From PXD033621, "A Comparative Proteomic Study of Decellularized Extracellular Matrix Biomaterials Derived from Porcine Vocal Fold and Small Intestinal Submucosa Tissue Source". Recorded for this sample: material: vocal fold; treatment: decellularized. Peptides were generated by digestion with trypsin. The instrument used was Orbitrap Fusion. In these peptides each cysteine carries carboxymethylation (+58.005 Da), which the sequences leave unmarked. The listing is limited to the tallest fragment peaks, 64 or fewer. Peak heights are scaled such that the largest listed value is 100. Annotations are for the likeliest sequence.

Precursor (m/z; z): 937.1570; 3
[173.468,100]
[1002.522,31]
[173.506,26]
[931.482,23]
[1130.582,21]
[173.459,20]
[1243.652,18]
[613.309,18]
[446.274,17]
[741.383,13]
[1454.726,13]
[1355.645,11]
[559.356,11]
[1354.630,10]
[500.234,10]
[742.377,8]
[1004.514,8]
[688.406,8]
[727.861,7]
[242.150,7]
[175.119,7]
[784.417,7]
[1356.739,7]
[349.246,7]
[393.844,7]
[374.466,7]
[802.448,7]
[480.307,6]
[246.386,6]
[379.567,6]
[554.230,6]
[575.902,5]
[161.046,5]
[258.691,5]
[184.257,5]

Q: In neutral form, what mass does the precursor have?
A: Applying (m/z − 1.00728) × 3 yields 2808.449 Da.

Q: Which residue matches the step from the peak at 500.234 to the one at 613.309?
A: The gap is 113.075, which matches leucine or isoleucine (L/I), residue mass 113.084.

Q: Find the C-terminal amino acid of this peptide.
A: Arginine, R.

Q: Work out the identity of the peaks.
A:
  175.119 y1
  446.274 y4
  559.356 y5
  688.406 y6
  802.448 y7
  931.482 y8
  1002.522 y9
  1130.582 y10
  1243.652 y11
  1356.739 y12
  500.234 b4
  613.309 b5
  741.383 b6
  1354.630 b12
  784.417 y7-H2O
  242.150 QL internal
  1355.645 b12 13C

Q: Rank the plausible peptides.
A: LEEQLQGGQIEEVILQAENELSLAR
Est. probability: 99%

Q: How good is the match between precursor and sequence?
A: Calculated m/z 937.1574 implies an error of -0.5 ppm.

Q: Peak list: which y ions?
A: y1, y4, y5, y6, y7, y8, y9, y10, y11 and y12.

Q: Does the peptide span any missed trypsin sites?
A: There are none.

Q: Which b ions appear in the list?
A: b4, b5, b6 and b12.